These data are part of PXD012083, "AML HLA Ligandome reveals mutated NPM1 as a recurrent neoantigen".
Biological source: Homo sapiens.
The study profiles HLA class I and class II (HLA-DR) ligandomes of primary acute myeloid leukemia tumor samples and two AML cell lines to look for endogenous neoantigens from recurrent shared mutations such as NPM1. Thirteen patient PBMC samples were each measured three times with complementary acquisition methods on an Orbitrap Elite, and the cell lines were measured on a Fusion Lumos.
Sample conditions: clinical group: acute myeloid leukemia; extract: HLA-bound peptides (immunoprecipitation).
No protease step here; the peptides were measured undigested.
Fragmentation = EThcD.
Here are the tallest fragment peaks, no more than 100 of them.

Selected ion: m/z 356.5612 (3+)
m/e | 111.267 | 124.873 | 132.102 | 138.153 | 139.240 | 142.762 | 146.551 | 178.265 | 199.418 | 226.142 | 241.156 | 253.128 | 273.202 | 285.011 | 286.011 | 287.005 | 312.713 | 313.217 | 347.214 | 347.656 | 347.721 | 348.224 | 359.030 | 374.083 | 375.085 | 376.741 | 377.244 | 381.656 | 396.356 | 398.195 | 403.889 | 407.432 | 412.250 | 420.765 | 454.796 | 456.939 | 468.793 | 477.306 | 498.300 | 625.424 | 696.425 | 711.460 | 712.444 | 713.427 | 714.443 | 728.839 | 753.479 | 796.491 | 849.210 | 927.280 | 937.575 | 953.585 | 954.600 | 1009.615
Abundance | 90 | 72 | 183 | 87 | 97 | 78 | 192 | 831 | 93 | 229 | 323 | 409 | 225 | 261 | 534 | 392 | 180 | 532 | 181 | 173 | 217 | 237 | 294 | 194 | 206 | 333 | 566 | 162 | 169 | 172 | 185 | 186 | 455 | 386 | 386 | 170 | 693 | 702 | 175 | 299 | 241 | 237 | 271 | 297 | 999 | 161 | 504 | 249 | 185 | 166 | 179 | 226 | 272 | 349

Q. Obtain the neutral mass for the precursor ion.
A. Mass (neutral) 1066.662 Da, computed as (m/z − 1.00728) × 3.

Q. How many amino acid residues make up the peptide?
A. The peptide is 9 residues long.

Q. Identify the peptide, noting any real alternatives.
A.
1. VRVPRQSLL	0.99

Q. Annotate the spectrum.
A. y1 132.102, c2 273.202, c5^2+ 313.217, c6^2+ 377.244, b7^2+ 412.250, c7^2+ 420.765, b8^2+ 468.793, c8^2+ 477.306, c5 625.424, y6 713.427, c6 753.479, z7 796.491, c8 953.585

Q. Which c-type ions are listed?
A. c2, c5, c6, c7 and c8.